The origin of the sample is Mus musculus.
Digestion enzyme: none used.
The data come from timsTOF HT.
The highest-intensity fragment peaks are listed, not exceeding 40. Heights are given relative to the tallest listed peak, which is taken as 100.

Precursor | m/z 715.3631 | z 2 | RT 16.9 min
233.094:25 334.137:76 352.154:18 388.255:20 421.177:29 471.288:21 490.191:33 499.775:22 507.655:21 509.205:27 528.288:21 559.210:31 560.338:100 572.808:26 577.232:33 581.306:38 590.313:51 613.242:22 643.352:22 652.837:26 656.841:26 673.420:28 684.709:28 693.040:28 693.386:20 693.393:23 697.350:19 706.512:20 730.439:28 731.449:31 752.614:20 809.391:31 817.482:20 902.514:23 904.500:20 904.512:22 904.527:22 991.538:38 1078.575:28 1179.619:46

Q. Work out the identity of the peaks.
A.
233.09 → b2-H2O
334.14 → b3-H2O
352.15 → b3
388.26 → y4
421.18 → b4-H2O
560.34 → y6
581.31 → y13-H2O^2+
590.31 → y13^2+
613.24 → b6
673.42 → y7
730.44 → y8
817.48 → y9
904.51 → y10
991.54 → y11
1078.58 → y12
1179.62 → y13

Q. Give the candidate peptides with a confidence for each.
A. YSTSSSSGLTAGKIA (99%)

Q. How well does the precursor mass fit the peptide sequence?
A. The m/z calculates to 715.3621, so the error is +1.4 ppm.

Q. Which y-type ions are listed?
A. y4, y6, y7, y8, y9, y10, y11, y12 and y13.